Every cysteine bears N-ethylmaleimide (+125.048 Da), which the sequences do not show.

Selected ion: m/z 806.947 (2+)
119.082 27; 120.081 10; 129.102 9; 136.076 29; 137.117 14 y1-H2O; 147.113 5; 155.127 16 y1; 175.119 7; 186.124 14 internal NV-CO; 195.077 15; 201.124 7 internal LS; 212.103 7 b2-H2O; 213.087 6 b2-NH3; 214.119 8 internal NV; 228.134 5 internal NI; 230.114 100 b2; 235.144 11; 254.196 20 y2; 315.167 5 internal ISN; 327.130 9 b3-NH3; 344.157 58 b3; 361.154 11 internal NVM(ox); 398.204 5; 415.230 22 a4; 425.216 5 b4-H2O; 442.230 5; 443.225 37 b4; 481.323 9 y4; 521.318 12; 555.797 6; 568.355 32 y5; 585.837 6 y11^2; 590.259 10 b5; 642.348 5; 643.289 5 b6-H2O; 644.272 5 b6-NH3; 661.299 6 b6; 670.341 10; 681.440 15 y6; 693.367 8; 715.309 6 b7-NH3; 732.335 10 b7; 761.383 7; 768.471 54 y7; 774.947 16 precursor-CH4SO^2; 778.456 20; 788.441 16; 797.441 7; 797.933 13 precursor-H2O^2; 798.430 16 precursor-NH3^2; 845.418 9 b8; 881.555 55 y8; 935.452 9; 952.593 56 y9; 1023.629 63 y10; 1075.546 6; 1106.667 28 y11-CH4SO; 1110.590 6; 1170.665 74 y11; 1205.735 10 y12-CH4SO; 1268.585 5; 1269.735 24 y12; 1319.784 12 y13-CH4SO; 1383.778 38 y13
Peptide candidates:
1) TQNVM(ox)AALSISNIVK(+8) (confidence 99%)
Elemental formula: C62[13C]6H121N17[15N]2O23S | Monoisotopic mass: 1611.8745 Da | Share of listed intensity explained: 79% | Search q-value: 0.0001 | Source protein: T-complex protein 1 subunit alpha (CCT1, P12613) | Protein positions: 22-36 | Taxon: Drosophila melanogaster | Precursor neutral mass: 1611.879 Da

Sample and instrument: The sample was taken from Drosophila melanogaster. The sample: strain: S2R+; material: cells; silac mix: Hakai knockdown (heavy) vs lacZ control knockdown (light), forward. Protease used: trypsin. Fragment spectra were generated by HCD and measured on Q Exactive Plus.